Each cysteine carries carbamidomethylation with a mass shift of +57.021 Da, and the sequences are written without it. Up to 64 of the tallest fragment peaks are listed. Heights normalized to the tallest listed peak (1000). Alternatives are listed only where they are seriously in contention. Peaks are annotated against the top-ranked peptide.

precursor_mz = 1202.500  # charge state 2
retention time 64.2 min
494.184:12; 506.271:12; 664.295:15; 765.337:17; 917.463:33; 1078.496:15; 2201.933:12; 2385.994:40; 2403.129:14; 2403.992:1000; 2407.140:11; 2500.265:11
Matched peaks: 506.271 y4; 917.463 y7; 2201.933 y18; 494.184 b4; 664.295 b6; 765.337 b7; 2403.992 prec
Putative peptide: SDYQGLTCGSEECPWQAM(ox)LR 90%
Modifications: oxidation on M18 | Monoisotopic mass: 2402.9930 Da | Intensity explained: 92% | Bond coverage: 6 of 19 | Precursor neutral mass: 2402.985 Da | Order not fixed by the main ion series: S1-D2, Y3-Q4, G5-L6, C8-C13, P14-Q16, A17-R20

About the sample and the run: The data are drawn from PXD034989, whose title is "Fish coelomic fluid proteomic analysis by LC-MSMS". The peptides come from proteins digested with trypsin. Instrument for these spectra: timsTOF Pro.